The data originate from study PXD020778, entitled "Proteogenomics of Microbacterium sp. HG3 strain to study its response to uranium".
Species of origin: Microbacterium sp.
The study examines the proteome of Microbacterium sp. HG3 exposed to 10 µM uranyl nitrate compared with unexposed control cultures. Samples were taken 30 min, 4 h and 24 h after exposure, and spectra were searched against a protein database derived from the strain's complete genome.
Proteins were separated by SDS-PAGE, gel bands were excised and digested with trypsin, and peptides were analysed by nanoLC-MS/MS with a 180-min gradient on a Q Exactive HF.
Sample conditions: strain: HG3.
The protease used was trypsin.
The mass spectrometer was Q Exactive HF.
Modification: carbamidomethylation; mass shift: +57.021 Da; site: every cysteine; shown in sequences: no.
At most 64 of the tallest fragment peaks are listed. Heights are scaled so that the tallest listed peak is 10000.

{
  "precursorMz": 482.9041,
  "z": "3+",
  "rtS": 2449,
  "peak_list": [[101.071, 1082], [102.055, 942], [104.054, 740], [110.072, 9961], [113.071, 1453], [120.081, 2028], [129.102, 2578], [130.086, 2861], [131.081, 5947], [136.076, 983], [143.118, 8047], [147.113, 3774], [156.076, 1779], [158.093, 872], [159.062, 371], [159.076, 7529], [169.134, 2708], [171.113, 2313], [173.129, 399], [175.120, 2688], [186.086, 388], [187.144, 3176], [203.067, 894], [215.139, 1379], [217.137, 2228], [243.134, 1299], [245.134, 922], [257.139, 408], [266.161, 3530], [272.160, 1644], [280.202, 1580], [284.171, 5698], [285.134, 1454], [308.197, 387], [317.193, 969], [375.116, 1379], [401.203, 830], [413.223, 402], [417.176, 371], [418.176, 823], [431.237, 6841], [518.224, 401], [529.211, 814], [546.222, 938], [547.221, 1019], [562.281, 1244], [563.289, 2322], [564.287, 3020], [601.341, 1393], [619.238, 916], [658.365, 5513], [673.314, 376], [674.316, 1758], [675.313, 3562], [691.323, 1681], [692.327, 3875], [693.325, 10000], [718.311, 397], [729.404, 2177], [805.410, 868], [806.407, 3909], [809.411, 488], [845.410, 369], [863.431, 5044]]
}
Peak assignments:
175.120: y1
317.193: y3
431.237: y4
601.341: y6
658.365: y7
729.404: y8
245.134: b2
619.238: b6
718.311: b7
158.093: y1-NH3
217.137: a2
104.054: M immonium
Peptide call: LMSDGDVAGGINAAR
Est. probability: 99%
Modified residues: none
Elemental formula: C58H99N19O22S
Calculated mass: 1445.6933 Da
Bonds covered: 8 of 14
Precursor neutral mass: 1445.690 Da
Residues whose order the peaks leave open: L1-M2, S3-D6, G10-I11